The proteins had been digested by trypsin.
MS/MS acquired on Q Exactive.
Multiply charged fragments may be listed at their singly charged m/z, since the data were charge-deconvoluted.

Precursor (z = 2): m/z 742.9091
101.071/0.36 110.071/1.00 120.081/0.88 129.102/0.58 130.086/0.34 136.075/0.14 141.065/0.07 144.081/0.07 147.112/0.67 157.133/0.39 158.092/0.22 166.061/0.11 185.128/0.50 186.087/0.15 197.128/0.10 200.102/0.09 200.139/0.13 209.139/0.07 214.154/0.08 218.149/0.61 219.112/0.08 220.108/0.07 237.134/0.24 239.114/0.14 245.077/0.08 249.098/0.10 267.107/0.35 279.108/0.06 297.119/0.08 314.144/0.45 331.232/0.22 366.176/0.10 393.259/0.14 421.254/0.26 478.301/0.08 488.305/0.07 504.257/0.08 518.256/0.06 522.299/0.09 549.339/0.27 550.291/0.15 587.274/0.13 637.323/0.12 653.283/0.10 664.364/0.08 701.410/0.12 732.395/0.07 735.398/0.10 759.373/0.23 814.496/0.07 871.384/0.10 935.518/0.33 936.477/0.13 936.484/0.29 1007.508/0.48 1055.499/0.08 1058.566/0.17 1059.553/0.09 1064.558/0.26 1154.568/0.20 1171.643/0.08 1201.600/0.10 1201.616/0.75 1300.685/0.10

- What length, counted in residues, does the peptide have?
  A total of 14 residues.

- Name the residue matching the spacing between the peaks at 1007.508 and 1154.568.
  Taking the difference yields 147.060, in agreement with phenylalanine (F), residue mass 147.068.

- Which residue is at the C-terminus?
  It is lysine (K).

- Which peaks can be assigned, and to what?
  147.112: y1
218.149: y2
331.232: y3
478.301: y4
549.339: y5
664.364: y6
735.398: y7
935.518: y9
1064.558: y10
1201.616: y11
1300.685: y12
185.128: b2
421.254: b4
550.291: b5
637.323: b6
936.477: b9
1007.508: b10
504.257: b10 2+
1154.568: b11
129.102: y1-H2O
130.086: y1-NH3
200.139: y2-H2O
732.395: b7-H2O
157.133: a2
393.259: a4
522.299: a5
209.139: internal VH-CO
219.112: internal AF
237.134: internal VH
239.114: internal HE-CO
249.098: internal HE-H2O
267.107: internal HE
366.176: internal VHE
110.071: imm H
120.081: imm F

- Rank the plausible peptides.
  ALVHESIADAFLAK
Assignment confidence: very high

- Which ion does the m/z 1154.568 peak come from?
  mz=1154.568; ion=b11; description=the first 11 residues (ALVHESIADAF), charge 1+

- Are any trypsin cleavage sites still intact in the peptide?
  None were missed.